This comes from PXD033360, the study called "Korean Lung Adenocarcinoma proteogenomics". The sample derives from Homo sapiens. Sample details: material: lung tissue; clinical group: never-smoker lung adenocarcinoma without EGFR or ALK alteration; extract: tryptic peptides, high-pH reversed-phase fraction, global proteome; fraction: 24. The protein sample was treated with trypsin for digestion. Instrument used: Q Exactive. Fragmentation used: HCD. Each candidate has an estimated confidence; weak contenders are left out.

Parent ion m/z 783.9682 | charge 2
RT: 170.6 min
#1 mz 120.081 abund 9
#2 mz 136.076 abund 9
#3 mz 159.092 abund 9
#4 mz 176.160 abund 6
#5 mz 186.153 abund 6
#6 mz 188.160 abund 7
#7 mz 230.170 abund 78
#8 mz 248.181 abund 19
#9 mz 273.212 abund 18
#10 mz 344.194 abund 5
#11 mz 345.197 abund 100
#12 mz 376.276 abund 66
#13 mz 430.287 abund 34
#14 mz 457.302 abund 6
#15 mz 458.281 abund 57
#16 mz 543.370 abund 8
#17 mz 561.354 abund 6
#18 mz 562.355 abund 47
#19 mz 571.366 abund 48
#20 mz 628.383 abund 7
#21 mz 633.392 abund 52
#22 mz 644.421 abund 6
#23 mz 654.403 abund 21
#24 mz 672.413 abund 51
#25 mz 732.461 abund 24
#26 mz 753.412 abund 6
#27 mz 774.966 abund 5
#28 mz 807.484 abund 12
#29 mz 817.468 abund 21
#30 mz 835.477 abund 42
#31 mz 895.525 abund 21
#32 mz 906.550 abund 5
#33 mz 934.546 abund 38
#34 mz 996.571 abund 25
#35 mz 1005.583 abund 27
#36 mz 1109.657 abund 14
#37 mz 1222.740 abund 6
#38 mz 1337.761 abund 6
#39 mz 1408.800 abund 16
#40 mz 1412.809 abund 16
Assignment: [TMT6plex]-DILTYVAWK[TMT6plex], probability 0.99
Modifications: a TMT 6/10/11-plex tag on the N-terminus and a TMT 6/10/11-plex tag on K9
Mass error: -0.3 ppm
Backbone bonds with an ion: 8 of 8
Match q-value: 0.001
Specificity: one end was not made by the enzyme
Peak labels:
- 376.276: y1+ +K[TMT6plex]
- 562.355: y2+ +W
- 633.392: y3+ +A
- 732.461: y4+ +V
- 895.525: y5+ +Y
- 996.571: y6+ +T
- 1109.657: y7+ +L
- 1222.740: y8+ +I
- 345.197: b1+ +[TMT6plex]-D
- 458.281: b2+ +I
- 571.366: b3+ +L
- 672.413: b4+ +T
- 835.477: b5+ +Y
- 934.546: b6+ +V
- 1005.583: b7+ +A
- 654.403: b4-H2O+
- 817.468: b5-H2O+
- 430.287: a2+
- 543.370: a3+
- 644.421: a4+
- 807.484: a5+
- 906.550: a6+
- 774.966: precursor-H2O++
- 136.076: imm Y
- 159.092: imm W
- 230.170: cleaved tag